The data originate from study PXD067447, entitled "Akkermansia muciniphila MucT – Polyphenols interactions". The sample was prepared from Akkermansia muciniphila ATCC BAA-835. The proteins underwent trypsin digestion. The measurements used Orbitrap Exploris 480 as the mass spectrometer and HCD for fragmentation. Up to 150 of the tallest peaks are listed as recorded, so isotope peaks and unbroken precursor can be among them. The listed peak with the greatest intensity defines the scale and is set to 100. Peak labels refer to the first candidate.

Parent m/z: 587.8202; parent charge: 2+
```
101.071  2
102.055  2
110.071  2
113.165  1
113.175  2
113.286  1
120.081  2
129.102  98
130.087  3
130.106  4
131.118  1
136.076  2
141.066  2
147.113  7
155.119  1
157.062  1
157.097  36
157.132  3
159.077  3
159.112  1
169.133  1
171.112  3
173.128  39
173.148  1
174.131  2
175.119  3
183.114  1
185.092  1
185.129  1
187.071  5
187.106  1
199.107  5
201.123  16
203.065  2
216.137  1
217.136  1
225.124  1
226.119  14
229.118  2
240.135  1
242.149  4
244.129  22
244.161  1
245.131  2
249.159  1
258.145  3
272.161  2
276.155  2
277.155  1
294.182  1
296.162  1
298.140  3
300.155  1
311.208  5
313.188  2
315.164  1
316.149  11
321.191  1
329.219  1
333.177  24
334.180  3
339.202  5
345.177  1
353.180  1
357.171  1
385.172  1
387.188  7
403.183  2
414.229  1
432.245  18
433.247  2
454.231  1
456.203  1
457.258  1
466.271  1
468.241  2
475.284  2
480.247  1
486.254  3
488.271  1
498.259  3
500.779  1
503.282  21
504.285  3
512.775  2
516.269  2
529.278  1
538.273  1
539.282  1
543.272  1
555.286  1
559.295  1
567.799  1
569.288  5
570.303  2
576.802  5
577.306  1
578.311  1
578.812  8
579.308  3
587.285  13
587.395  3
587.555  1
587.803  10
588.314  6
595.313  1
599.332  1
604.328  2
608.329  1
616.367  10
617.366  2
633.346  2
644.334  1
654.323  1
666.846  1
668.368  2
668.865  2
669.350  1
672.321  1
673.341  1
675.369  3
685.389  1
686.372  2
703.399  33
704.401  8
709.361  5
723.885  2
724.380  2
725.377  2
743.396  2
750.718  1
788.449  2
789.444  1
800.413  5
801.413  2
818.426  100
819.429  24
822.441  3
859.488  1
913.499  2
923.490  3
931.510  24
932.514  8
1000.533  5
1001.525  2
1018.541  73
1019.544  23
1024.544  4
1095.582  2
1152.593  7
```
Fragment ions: 147.113 (y1), 276.155 (y2), 333.177 (y3), 432.245 (y4), 503.282 (y5), 616.367 (y6), 703.399 (y7), 818.426 (y8), 931.510 (y9), 1018.541 (y10), 157.097 (b2), 244.129 (b3), 743.396 (b8), 130.087 (y1-NH3), 258.145 (y2-H2O), 315.164 (y3-H2O), 316.149 (y3-NH3), 486.254 (y5-NH3), 685.389 (y7-H2O), 686.372 (y7-NH3), 800.413 (y8-H2O), 913.499 (y9-H2O), 457.258 (y9-H2O^2+), 1000.533 (y10-H2O), 226.119 (b3-H2O), 339.202 (b4-H2O), 454.231 (b5-H2O), 725.377 (b8-H2O), 129.102 (a2), 216.137 (a3), 578.812 (parent-H2O^2+), 157.132 (int LA-CO), 159.112 (int VS-CO), 171.112 (int AV), 173.128 (int SL-CO), 183.114 (int SL-H2O), 185.129 (int LA), 187.106 (int VS), 201.123 (int SL), 203.065 (int DS), 229.118 (int LD), 272.161 (int SLA), 387.188 (int DSLA), 403.183 (int SLDS), 102.055 (imm(E)), 130.106 (a2 isotope), 174.131 (int SL-CO isotope), 245.131 (b3 isotope), 334.180 (y3 isotope), 433.247 (y4 isotope), 504.285 (y5 isotope), 579.308 (parent-H2O^2+ isotope), 617.366 (y6 isotope), 704.401 (y7 isotope), 801.413 (y8-H2O isotope), 819.429 (y8 isotope), 932.514 (y9 isotope), 1019.544 (y10 isotope)
Shortlist:
#1 GVSLDSLAVGEK - 99%
Modifications: none
Precursor error: +1.5 ppm
Share of listed intensity explained: 78%
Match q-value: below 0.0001
Species: Akkermansia muciniphila
Precursor neutral mass: 1173.626 Da
Likely interfering peptide: GELQAIGATTLNEYRK (3+), giving 187.071 (b2), 300.155 (b3), 709.361 (y5), 822.441 (y6), 923.490 (y7), 1024.544 (y8), 1095.582 (y9)